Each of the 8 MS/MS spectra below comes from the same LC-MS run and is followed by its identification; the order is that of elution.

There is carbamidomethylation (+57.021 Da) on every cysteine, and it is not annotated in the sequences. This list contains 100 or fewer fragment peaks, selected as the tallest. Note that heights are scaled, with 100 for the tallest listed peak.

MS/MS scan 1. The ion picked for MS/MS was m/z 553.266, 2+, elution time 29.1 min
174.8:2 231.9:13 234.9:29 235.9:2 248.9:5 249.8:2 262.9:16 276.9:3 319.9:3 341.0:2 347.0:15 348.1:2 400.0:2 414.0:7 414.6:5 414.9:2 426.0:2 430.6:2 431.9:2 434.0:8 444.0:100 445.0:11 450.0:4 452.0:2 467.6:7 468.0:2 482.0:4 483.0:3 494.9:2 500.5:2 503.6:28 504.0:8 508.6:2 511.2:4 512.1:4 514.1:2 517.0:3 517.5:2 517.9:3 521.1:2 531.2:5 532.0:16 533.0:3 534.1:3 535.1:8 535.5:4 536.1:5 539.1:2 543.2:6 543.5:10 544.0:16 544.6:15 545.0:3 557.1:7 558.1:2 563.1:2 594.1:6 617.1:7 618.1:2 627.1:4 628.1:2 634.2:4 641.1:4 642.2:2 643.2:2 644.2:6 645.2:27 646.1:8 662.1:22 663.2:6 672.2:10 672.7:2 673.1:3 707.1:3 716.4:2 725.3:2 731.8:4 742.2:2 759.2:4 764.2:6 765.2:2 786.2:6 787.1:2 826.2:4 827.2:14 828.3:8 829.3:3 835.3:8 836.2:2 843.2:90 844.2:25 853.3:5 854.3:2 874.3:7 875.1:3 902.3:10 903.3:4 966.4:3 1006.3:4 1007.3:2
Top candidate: VYGNDLPN[Deamidated]GR
Probability correct: 98%
Other candidates: none
Formula: C47H72N14O17; Backbone bonds with an ion: 8 of 9; Neutral mass: 1104.517 Da; Order taken from the database: G9-R10
Ion assignments: 231.9 = y2; 234.9 = a2; 262.9 = b2; 319.9 = b3; 347.0 = y3; 434.0 = b4; 444.0 = y4; 445.0 = y4 iso1; 503.6 = y9++; 532.0 = b5-NH3; 533.0 = b5-NH3 iso1; 539.1 = y5-H2O; 544.0 = precursor-H2O++; 557.1 = y5; 558.1 = y5 iso1; 644.2 = b6-H2O; 645.2 = b6-NH3; 646.1 = b6-NH3 iso1; 662.1 = b6; 663.2 = b6 iso1; 672.2 = y6; 759.2 = b7; 786.2 = y7; 787.1 = y7 iso1; 826.2 = y8-NH3; 843.2 = y8; 844.2 = y8 iso1; 874.3 = b8; 875.1 = b8 iso1; 1006.3 = y9; 1007.3 = y9 iso1

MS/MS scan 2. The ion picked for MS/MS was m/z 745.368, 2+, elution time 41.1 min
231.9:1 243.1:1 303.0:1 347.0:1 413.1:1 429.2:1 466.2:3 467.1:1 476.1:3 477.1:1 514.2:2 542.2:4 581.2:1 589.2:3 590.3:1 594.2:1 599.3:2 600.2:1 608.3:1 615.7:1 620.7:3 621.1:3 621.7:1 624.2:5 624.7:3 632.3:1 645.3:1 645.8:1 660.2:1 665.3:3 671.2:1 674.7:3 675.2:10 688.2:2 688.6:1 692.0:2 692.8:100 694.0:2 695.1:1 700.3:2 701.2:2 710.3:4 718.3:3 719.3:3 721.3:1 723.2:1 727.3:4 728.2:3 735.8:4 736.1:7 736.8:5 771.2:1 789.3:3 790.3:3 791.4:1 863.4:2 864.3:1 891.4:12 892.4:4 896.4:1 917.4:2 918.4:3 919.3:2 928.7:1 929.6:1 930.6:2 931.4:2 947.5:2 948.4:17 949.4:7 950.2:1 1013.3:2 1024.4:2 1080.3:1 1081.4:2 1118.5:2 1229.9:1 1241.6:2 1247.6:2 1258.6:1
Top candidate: IEEGLGPQ[Deamidated]AQYAGR
Probability correct: 95%
Other candidates: none
Formula: C64H100N18O23; Backbone bonds with an ion: 6 of 13; Neutral mass: 1488.721 Da; Order taken from the database: I1-E2, G4-L5, P7-Q8, A9-Q10, Y11-R14
Ion assignments: 466.2 = y4; 542.2 = b5; 624.2 = y12++; 665.3 = y6; 891.4 = y8; 892.4 = y8 iso1; 948.4 = y9; 949.4 = y9 iso1; 1118.5 = y11

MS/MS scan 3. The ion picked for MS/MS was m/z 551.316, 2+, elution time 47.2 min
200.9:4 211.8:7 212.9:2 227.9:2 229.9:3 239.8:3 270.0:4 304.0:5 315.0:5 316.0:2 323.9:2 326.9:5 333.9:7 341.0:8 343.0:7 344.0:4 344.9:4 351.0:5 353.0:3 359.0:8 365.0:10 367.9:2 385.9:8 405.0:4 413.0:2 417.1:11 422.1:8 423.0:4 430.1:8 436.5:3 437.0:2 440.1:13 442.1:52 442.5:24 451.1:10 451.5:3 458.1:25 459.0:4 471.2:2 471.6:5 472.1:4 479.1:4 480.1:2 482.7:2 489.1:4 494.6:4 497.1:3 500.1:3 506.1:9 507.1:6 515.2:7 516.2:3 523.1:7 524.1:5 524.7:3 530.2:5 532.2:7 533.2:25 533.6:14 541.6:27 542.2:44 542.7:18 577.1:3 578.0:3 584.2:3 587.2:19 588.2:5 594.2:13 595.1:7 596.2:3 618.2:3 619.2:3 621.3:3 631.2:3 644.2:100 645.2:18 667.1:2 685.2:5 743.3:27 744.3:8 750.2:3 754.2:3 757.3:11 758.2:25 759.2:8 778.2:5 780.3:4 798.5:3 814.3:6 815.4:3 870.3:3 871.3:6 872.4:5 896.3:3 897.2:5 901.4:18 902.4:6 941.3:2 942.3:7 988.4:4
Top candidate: LSSAVGGLIER
Probability correct: 99%
Other candidates: none
Formula: C47H84N14O16; Backbone bonds with an ion: 9 of 10; Neutral mass: 1100.617 Da; Peptide ends: one end was not made by the enzyme; Order taken from the database: E10-R11
Ion assignments: 270.0 = b3-H2O; 304.0 = y2; 341.0 = b4-H2O; 359.0 = b4; 417.1 = y3; 430.1 = a5; 440.1 = b5-H2O; 442.1 = y9-H2O++; 451.1 = y9++; 458.1 = b5; 459.0 = b5 iso1; 497.1 = b6-H2O; 515.2 = b6; 516.2 = b6 iso1; 530.2 = y4; 542.2 = precursor-H2O++; 587.2 = y5; 588.2 = y5 iso1; 644.2 = y6; 645.2 = y6 iso1; 685.2 = b8; 743.3 = y7; 744.3 = y7 iso1; 814.3 = y8; 815.4 = y8 iso1; 901.4 = y9; 902.4 = y9 iso1; 988.4 = y10

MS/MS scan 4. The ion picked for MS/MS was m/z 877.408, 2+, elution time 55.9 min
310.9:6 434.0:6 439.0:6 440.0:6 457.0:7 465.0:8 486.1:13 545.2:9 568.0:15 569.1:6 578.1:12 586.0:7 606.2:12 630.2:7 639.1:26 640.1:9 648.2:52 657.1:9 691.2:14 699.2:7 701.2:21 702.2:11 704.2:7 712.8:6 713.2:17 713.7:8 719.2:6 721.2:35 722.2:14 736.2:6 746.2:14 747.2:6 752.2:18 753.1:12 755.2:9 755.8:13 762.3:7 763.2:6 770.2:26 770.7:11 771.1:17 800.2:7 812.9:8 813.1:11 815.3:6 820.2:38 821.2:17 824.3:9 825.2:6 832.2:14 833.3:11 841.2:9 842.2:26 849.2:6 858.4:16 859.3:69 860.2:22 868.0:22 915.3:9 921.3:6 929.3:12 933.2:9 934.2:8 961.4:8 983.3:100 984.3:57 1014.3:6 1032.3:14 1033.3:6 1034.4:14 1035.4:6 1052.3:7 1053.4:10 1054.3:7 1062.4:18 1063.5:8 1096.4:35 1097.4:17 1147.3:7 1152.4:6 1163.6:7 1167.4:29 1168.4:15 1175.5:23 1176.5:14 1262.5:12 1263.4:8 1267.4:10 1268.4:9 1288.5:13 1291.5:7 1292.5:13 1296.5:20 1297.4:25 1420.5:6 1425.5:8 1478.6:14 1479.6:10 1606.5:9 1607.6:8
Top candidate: EAGAQEAIYVDGDGMVK as its M+1 isotope
Probability correct: 99%
Other candidates: none
Formula: C74H117N19O28S; Backbone bonds with an ion: 10 of 16; Neutral mass: 1752.801 Da (M+1 peak); Order taken from the database: E1-A4, G12-D13, G14-V16
Ion assignments: 310.9 = b4-H2O; 434.0 = y4; 439.0 = b5-H2O; 457.0 = b5; 568.0 = b6-H2O; 586.0 = b6; 606.2 = y6; 639.1 = b7-H2O; 657.1 = b7; 712.8 = y13++; 721.2 = y7; 722.2 = y7 iso1; 752.2 = b8-H2O; 753.1 = b8-H2O iso1; 770.2 = b8; 820.2 = y8; 821.2 = y8 iso1; 868.0 = precursor-H2O++; 915.3 = b9-H2O; 933.2 = b9; 983.3 = y9; 984.3 = y9 iso1; 1014.3 = b10-H2O; 1032.3 = b10; 1033.3 = b10 iso1; 1096.4 = y10; 1097.4 = y10 iso1; 1147.3 = b11; 1167.4 = y11; 1168.4 = y11 iso1; 1291.5 = a13; 1296.5 = y12; 1606.5 = b16; 1607.6 = b16 iso1

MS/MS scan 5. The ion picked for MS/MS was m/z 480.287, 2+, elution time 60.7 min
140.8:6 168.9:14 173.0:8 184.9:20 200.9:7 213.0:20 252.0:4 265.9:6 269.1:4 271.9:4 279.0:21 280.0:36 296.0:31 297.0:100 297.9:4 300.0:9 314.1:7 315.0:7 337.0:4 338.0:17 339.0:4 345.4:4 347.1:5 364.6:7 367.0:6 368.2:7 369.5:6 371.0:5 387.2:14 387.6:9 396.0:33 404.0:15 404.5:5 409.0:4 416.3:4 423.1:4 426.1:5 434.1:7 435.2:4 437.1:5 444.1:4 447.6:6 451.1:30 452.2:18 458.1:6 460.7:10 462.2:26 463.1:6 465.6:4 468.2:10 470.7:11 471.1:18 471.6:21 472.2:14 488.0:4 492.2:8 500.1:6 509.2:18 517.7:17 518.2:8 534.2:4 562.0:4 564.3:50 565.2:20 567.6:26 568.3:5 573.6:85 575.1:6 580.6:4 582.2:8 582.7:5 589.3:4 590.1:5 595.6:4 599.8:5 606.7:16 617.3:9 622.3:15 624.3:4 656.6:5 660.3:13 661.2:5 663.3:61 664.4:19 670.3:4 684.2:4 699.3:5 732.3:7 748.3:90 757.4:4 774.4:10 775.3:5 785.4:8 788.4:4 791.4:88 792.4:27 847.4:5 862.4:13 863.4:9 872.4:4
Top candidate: PAQVLLYR
Probability correct: 99%
Other candidates: none
Formula: C45H74N12O11; Backbone bonds with an ion: 7 of 7; Neutral mass: 958.559 Da; Peptide ends: one end was not made by the enzyme; Order taken from the database: none
Ion assignments: 168.9 = b2; 269.1 = a3; 279.0 = b3-H2O; 280.0 = b3-NH3; 297.0 = b3; 338.0 = y2; 396.0 = b4 or y6++; 434.1 = y3-NH3; 451.1 = y3; 471.1 = precursor-H2O++; 492.2 = b5-NH3; 509.2 = b5; 564.3 = y4; 565.2 = y4 iso1; 622.3 = b6; 663.3 = y5; 664.4 = y5 iso1; 774.4 = y6-NH3; 775.3 = y6-NH3 iso1; 785.4 = b7; 791.4 = y6; 792.4 = y6 iso1; 862.4 = y7; 863.4 = y7 iso1

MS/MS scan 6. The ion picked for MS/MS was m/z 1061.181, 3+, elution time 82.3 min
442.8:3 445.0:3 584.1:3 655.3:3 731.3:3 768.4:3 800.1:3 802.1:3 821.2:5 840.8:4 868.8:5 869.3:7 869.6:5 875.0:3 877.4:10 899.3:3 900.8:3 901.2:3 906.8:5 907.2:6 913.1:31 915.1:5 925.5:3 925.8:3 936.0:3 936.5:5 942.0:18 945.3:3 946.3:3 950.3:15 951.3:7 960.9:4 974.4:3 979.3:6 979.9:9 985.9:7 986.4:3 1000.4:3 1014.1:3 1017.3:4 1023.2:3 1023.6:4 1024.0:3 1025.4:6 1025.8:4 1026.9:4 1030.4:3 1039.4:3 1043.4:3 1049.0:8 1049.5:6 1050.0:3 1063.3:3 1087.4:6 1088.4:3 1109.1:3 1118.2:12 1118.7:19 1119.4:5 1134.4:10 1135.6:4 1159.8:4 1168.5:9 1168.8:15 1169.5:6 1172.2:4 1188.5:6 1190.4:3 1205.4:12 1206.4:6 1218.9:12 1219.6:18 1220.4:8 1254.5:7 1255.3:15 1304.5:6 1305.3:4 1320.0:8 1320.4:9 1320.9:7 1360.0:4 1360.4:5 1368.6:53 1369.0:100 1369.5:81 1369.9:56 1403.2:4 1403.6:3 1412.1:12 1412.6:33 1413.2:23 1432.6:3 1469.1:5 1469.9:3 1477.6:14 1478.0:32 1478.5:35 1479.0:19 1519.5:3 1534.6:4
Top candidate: ILMSPMATTGQEAIGSMGTDTPISAMSEKPK as its M+1 isotope
Probability correct: 99%
Other candidates: none
Formula: C133H226N34O47S4; Backbone bonds with an ion: 9 of 30; Neutral mass: 3180.521 Da (M+1 peak); Order taken from the database: M6-A7, G10-A13, I14-I23, S24-K31
Ion assignments: 877.4 = y8; 913.1 = y27+++; 925.5 = y18++; 942.0 = y28+++; 1118.2 = y22++; 1168.8 = y23++; 1218.9 = y24++; 1320.4 = y26++; 1369.0 = y27++; 1412.6 = y28++; 1478.0 = y29++

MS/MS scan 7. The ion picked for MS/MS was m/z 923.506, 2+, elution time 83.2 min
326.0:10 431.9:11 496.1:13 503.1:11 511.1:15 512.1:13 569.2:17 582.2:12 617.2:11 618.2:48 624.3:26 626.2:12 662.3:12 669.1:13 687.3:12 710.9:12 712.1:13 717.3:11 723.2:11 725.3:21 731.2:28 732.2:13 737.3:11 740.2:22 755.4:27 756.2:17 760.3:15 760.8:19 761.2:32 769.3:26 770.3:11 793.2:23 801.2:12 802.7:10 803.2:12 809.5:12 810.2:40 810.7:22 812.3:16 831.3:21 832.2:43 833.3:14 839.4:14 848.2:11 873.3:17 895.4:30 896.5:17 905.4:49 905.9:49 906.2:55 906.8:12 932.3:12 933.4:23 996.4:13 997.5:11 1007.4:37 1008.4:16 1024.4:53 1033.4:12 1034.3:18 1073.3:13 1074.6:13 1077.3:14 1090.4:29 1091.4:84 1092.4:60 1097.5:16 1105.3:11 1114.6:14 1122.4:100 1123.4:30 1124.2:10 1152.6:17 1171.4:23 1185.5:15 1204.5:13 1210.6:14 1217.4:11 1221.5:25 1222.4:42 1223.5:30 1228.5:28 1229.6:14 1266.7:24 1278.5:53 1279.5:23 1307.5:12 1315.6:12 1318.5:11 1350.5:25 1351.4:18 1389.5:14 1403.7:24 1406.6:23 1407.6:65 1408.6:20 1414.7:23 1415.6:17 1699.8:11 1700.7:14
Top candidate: IIVLGGAMGTTTLN[Deamidated]ADAVK
Probability correct: 98%
Other candidates: none
Formula: C80H140N20O27S; Backbone bonds with an ion: 14 of 18; Protein match: Large ribosomal subunit protein uL10 (rplJ, A0A154IQ58); Neutral mass: 1844.997 Da; Order taken from the database: G6-A7, D16-V18
Ion assignments: 326.0 = b3; 496.1 = b5; 503.1 = y5; 618.2 = y6; 624.3 = b7; 731.2 = y7; 732.2 = y7 iso1; 737.3 = b8-H2O; 755.4 = b8; 756.2 = b8 iso1; 761.2 = y16++; 810.2 = y17++; 812.3 = b9; 832.2 = y8; 833.3 = y8 iso1; 895.4 = b10-H2O; 896.5 = b10-H2O iso1; 933.4 = y9; 996.4 = b11-H2O; 1034.3 = y10; 1091.4 = y11; 1092.4 = y11 iso1; 1097.5 = b12-H2O; 1204.5 = y12-H2O; 1210.6 = b13-H2O; 1222.4 = y12; 1223.5 = y12 iso1; 1228.5 = b13; 1229.6 = b13 iso1; 1315.6 = a14; 1350.5 = y14; 1351.4 = y14 iso1; 1407.6 = y15; 1408.6 = y15 iso1; 1414.7 = b15; 1415.6 = b15 iso1; 1699.8 = b18

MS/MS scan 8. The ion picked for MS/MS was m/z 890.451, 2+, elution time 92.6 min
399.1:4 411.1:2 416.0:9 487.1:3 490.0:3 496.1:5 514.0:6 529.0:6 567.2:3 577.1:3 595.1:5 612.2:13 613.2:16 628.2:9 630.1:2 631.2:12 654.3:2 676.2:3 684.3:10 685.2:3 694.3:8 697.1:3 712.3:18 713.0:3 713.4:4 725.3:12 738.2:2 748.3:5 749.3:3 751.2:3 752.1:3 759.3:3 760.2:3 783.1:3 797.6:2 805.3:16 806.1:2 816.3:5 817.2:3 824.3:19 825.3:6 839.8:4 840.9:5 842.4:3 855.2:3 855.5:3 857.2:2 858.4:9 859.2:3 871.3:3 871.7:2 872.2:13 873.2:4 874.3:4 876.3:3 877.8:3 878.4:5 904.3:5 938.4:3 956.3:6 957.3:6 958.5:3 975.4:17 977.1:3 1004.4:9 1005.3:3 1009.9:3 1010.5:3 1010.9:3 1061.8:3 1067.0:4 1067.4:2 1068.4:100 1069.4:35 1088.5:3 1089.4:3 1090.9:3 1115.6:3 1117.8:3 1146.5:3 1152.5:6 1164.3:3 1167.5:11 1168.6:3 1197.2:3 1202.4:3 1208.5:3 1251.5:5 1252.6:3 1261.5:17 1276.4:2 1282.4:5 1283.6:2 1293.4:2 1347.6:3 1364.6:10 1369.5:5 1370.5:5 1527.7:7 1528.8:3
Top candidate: VPTLSDVPFPVVM[Oxidation]EPH
Probability correct: 99%
Other candidates: none
Formula: C82H126N18O24S; Backbone bonds with an ion: 7 of 15; Protein match: Small ribosomal subunit protein uS4 (rpsD, B5ZRF1); Neutral mass: 1778.887 Da; Peptide ends: one end was not made by the enzyme; Order taken from the database: V1-L4, S5-D6, P8-F9, P10-V11, M13-E14, P15-H16
Ion assignments: 411.1 = b4; 529.0 = y4; 595.1 = b6-H2O; 613.2 = b6; 628.2 = y5; 684.3 = a7; 694.3 = b7-H2O; 712.3 = b7; 824.3 = y7; 825.3 = y7 iso1; 938.4 = b9-H2O; 1068.4 = y9; 1069.4 = y9 iso1; 1152.5 = b11; 1167.5 = y10; 1168.6 = y10 iso1; 1251.5 = b12; 1252.6 = b12 iso1; 1369.5 = y12; 1370.5 = y12 iso1; 1527.7 = b14; 1528.8 = b14 iso1

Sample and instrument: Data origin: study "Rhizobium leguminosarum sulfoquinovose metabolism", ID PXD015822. This one is from Rhizobium cf. leguminosarum. Recorded for this sample: material: whole cell lysate; treatment: sulfoquinovose. The sample was digested using trypsin. Precursors were fragmented using CID; instrument: LTQ Orbitrap Elite. Fragment m/z values are accurate only to about 0.5.